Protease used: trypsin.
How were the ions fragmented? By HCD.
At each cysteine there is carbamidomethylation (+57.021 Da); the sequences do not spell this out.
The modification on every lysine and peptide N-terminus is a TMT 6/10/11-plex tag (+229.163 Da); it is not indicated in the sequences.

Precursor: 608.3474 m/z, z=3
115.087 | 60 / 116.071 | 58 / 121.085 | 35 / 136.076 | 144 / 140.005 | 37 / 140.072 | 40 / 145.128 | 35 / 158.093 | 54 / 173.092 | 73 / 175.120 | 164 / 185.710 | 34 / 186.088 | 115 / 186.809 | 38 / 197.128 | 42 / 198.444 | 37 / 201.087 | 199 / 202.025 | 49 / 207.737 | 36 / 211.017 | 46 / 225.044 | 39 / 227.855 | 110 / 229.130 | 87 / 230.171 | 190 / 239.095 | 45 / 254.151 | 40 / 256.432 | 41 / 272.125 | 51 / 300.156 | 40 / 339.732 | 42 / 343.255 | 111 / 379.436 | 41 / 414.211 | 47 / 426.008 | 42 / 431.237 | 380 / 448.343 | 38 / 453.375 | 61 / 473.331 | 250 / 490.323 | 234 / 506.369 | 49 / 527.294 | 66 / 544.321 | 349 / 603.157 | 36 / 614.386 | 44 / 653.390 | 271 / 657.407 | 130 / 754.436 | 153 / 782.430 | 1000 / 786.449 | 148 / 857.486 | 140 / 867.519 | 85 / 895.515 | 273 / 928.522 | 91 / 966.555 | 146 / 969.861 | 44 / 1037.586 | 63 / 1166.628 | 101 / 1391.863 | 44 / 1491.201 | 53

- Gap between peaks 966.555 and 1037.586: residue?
  Subtraction gives 71.031, which matches the residue mass of alanine (A) (71.037).

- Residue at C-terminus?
  R (arginine).

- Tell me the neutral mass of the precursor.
  The calculation (m/z − 1.00728) × 3 returns 1822.020 Da.

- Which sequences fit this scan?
  LFYEIAAELIGQAR
Conf.: 0.99

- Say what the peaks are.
  b4 782.430
y4 431.237
y5 544.321
b5 895.515
b3 653.390
b2 490.323
int(AE) 201.087
whole tag 230.171
y1 175.120
a4 754.436
y7 786.449
b6 966.555
immonium Y 136.076
y8 857.486
y6 657.407
int(GQ) 186.088
b1 343.255
b8 1166.628
y9 928.522
y2-17 229.130
a5 867.519
int(AE-28) 173.092
y5-17 527.294
b7 1037.586
y1-17 158.093
int(AAE) 272.125
y4-17 414.211

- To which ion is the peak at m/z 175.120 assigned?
  Ion: y1. m/z: 175.120. Corresponds to the last residue (R), charge 1+.

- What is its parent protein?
  Ras-related protein Rab-30 (Rab30, Q9VM50), residues 159 to 172.

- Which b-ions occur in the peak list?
  b1, b2, b3, b4, b5, b6, b7 and b8.